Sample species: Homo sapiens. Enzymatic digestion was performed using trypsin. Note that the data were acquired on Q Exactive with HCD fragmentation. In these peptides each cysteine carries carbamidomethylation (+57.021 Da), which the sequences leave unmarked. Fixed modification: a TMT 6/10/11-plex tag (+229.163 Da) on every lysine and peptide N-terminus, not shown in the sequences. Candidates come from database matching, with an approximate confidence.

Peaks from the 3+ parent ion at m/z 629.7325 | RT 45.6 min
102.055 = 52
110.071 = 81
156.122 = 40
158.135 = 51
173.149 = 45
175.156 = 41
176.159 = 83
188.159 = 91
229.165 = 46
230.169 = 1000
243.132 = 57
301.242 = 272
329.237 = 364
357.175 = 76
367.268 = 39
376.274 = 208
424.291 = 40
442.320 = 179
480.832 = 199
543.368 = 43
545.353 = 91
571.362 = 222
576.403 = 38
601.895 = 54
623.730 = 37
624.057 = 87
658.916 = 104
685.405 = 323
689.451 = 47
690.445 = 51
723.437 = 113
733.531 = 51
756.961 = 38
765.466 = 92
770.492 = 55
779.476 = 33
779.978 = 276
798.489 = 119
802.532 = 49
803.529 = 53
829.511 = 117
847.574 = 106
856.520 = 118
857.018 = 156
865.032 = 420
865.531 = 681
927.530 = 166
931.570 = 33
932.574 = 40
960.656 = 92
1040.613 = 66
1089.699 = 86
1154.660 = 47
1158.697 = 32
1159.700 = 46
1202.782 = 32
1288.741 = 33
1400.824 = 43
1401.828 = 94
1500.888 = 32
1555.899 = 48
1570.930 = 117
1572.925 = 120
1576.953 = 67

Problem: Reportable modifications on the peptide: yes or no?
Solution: No, there is none to report.

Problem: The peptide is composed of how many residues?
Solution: 10 residues.

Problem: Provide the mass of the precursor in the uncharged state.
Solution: That works out to 1886.176 Da: (m/z − 1.00728) × 3.

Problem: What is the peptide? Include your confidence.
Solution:
  VLENIELNKK (prob. 99%)

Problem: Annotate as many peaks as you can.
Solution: 102.06 is imm. E | 230.17 is cleaved tag | 243.13 is internal-LE | 301.24 is a1 | 329.24 is b1 | 357.18 is internal-LEN | 367.27 is y2^2+ | 376.27 is y1 | 424.29 is y3^2+ | 442.32 is b2 | 480.83 is y4^2+ | 543.37 is a3 | 545.35 is y5^2+ | 571.36 is b3 | 601.90 is y6^2+ | 623.73 is precursor-H2O^3+ | 624.06 is precursor-NH3^3+ | 658.92 is y7^2+ | 685.41 is b4 | 723.44 is y8^2+ | 733.53 is y2 | 770.49 is a5 | 779.98 is y9^2+ | 798.49 is b5 | 847.57 is y3 | 927.53 is b6 | 960.66 is y4 | 1040.61 is b7 | 1089.70 is y5 | 1154.66 is b8 | 1202.78 is y6

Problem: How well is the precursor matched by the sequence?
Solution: Error in ppm: -2.8 (calculated m/z 629.7343).

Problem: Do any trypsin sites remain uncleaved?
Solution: The sequence shows 1: after K9.